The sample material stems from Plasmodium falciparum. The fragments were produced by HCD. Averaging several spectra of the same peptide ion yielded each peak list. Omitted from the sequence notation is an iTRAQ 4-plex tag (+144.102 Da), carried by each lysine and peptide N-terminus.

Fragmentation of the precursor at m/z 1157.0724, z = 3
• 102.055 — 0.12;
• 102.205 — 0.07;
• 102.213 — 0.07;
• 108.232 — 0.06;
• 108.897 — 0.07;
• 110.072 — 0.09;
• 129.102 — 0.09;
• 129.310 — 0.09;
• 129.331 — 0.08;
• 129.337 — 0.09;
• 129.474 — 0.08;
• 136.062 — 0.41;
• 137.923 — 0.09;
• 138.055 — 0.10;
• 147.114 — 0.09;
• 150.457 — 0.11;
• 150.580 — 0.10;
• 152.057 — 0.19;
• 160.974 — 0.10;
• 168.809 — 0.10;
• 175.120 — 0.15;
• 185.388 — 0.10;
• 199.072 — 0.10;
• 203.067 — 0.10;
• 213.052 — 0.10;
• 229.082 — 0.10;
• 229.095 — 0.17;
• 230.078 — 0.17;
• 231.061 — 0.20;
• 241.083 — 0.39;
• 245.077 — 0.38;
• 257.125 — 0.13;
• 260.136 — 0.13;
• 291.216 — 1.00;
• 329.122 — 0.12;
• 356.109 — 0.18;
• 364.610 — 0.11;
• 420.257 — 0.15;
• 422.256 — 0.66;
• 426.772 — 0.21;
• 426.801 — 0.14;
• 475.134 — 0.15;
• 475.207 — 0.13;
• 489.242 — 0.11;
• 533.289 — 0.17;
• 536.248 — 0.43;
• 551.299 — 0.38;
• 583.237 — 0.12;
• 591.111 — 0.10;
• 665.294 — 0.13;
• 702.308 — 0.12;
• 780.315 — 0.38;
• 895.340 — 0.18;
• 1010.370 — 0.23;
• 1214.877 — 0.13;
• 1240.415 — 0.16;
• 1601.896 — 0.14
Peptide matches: {"DFEEDDDDDDEDDEEEDDDENNDEMK": "good, 90%"}
Mods: only the fixed ones
Intensity explained: 41%
Bond coverage: 10 of 25
Peak annotations: y1+ (291.216) | y2+ (422.256) | y3+ (551.299) | b1+ (260.136) | b3+ (536.248) | b4+ (665.294) | b5+ (780.315) | b6+ (895.340) | b7+ (1010.370) | b9+ (1240.415) | y3-H2O+ (533.289) | internal EDDD (475.134) | immonium E (102.055)